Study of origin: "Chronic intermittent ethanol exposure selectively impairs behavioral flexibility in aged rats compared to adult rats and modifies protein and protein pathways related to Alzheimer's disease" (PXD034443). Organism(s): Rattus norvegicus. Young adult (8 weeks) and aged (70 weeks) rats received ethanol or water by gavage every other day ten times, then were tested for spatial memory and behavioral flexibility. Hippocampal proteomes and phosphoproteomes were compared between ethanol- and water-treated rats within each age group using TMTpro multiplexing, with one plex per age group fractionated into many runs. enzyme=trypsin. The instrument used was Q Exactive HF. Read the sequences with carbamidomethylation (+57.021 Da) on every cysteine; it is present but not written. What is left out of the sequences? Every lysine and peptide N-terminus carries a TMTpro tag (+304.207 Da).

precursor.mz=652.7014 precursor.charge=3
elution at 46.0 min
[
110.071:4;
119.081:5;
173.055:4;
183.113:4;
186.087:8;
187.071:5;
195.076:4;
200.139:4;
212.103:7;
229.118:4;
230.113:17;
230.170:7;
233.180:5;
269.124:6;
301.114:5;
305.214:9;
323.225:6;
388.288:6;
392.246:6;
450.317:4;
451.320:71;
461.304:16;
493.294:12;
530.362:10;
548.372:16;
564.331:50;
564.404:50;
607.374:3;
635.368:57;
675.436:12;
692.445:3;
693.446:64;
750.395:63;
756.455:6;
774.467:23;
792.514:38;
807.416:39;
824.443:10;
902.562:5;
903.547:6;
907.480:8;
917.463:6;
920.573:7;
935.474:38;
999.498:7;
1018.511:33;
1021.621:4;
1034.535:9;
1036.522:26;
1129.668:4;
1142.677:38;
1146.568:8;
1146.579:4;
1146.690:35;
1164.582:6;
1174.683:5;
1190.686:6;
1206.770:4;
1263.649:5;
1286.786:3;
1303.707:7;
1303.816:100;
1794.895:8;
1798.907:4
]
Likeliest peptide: STAADGQTQVEIK [0.99]
Modifications: only the fixed ones; Monoisotopic mass: 1955.0821 Da; Mass error: +0.2 ppm; Share of listed intensity explained: 65%; Residues the ladder does not order: none
Peak assignments: DG internal (173.06) | GQ internal (186.09) | AD internal (187.07) | QT-H2O internal (212.10) | VE internal (229.12) | QT internal (230.11) | DGQ internal (301.11) | intact tag (305.21) | b1 (392.25) | y1 (451.32) | b2 (493.29) | b3 (564.33) | y2 (564.40) | a4 (607.37) | b4 (635.37) | y3-H2O (675.44) | y3 (693.45) | b5 (750.40) | y4 (792.51) | b6 (807.42) | y5-H2O (902.56) | y5-NH3 (903.55) | a7 (907.48) | b7-H2O (917.46) | y5 (920.57) | b7 (935.47) | b8-H2O (1018.51) | y6 (1021.62) | b8 (1036.52) | b9-H2O (1146.57) | b9 (1164.58) | b10 (1263.65) | y9-H2O (1303.71)